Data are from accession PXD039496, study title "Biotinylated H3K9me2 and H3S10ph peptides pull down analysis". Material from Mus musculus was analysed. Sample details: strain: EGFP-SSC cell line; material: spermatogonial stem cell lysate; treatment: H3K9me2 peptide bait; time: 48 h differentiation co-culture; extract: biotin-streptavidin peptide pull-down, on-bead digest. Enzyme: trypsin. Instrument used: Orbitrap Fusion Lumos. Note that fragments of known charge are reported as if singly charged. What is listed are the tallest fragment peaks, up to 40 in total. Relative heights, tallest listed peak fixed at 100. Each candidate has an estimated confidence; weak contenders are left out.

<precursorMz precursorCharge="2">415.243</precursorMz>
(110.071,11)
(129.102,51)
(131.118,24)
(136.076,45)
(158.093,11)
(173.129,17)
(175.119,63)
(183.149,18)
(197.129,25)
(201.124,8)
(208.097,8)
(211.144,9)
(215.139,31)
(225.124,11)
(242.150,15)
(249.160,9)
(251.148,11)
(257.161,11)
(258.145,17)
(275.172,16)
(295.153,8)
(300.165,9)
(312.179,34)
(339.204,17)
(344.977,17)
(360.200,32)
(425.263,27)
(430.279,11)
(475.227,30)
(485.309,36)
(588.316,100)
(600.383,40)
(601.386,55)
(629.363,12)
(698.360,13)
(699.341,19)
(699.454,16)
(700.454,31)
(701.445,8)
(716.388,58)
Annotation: 129.102 y1-H2O+, 173.129 a2+, 201.124 b2+, 257.161 y2-H2O+, 258.145 b3+, 275.172 y2+, 485.309 y4+, 629.363 y6+, 716.388 y7+
Best match: ISGSPLQK
Reliability: 99%
PTMs: none; Calculated mass: 828.4705 Da; Cleavages seen: 5 of 7; Precursor neutral mass: 828.471 Da